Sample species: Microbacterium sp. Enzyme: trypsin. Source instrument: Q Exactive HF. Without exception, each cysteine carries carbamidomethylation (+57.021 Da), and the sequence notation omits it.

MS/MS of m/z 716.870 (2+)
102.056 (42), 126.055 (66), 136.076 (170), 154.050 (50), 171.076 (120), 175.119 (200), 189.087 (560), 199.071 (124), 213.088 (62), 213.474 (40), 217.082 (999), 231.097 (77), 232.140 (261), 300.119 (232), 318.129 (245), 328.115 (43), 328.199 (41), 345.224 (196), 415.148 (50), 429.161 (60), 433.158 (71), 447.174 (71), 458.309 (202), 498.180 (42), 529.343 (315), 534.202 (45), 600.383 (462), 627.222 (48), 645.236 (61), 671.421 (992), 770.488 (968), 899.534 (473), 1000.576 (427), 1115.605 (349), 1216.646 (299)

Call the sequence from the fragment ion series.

Charge 2+ and m/z 716.870 put the neutral mass of the precursor at 1431.725 Da.

With water plus a proton (19.018) as the starting point, the y ladder from the C-terminus reads:
y1 175.119: +156.101 = R
y2 232.140: +57.021 = G
y3 345.224: +113.084 = L/I
y4 458.309: +113.085 = L/I
y5 529.343: +71.034 = A
y6 600.383: +71.040 = A
y7 671.421: +71.038 = A
y8 770.488: +99.067 = V
y9 899.534: +129.046 = E
y10 1000.576: +101.042 = T
y11 1115.605: +115.029 = D
y12 1216.646: +101.041 = T
Whole peptide (MH+) minus the last y ion: 216.09 = a gap (could be D + T, or E + S, in either order)

The b series goes from the N-terminus, and its starting value is a proton (1.007):
b2 217.082: +216.075 = a gap (could be D + T, or E + S, in either order)
b3 318.129: +101.047 = T
b4 433.158: +115.029 = D
b5 534.202: +101.044 = T

So far the sequence reads <gap 216.075>TDTEVAAALLGR, with masses in place of the unread parts. Mass does not tell L from I, so L stands for either.

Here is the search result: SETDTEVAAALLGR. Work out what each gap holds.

216.075: SE, 216.075 by calculation
The whole peptide comes to 1431.721 Da, against 1431.725 measured.

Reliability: 85%
Other candidates: SETDTEVAAALIGR 10%
Annotation under the best match:
217.082  b2
671.421  y7
770.488  y8
189.087  a2
899.534  y9
600.383  y6
1000.576  y10
1115.605  y11
529.343  y5
1216.646  y12
232.140  y2
318.129  b3
300.119  b3-18
458.309  y4
175.119  y1
345.224  y3
199.071  b2-18
231.097  int ET
447.174  int ETDT
433.158  b4
213.088  int ET-18
645.236  b6-18
415.148  b4-18
534.202  b5
102.056  immonium E
328.199  y3-17